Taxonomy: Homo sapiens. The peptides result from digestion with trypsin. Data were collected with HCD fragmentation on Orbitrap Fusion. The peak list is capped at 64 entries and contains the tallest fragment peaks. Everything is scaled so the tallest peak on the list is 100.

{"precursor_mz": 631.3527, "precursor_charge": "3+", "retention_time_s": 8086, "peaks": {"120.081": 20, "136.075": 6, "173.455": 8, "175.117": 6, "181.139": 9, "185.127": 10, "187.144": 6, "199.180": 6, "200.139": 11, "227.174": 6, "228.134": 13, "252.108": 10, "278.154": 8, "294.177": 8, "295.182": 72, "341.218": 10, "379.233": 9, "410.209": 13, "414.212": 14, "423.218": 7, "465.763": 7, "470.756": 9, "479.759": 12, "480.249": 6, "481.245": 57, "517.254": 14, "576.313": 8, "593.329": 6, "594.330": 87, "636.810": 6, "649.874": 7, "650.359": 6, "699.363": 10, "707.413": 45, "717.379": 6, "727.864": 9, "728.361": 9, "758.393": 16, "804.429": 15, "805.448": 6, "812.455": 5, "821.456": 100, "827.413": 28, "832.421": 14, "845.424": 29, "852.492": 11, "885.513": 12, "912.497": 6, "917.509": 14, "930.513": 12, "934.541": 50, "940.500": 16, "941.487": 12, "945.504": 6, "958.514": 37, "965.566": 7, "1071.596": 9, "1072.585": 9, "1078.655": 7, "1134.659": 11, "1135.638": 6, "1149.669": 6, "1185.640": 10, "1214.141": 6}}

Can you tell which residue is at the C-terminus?
Arginine, R.

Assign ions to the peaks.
{"y1": 181.14, "int AI": 185.13, "int LI-CO": 199.18, "int IN-CO": 200.14, "int LI": 227.17, "int IN": 228.13, "b3": 252.11, "y2-NH3": 278.15, "y2": 295.18, "int LIN": 341.22, "int PPAI": 379.23, "y3": 410.21, "b9-H2O²⁺": 414.21, "b9²⁺": 423.22, "b10-H2O²⁺": 470.76, "b10²⁺": 479.76, "y4": 481.25, "b6": 517.25, "y5": 594.33, "y6": 707.41, "b8": 758.39, "y7-NH3": 804.43, "y15-NH3²⁺": 812.46, "y7": 821.46, "b9-H2O": 827.41, "b9": 845.42, "y8-NH3": 917.51, "a10": 930.51, "y8": 934.54, "b10-H2O": 940.50, "b10-NH3": 941.49, "b10": 958.51, "b11": 1071.60, "y10": 1134.66, "b12": 1185.64}

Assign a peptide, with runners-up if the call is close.
GGHPPAIQSLINLLADNR[Label:13C(6)]
Estimated confidence: 99%
Other possibilities: none

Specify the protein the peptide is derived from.
Nuclear receptor coactivator 5 (NCOA5, Q9HCD5), residues 336 to 353.

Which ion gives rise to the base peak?
Ion y7 is the peak at m/z 821.456: the last 7 residues (NLLADNR), charge 1+.

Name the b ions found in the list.
b3, b6, b8, b9, b10, b11 and b12.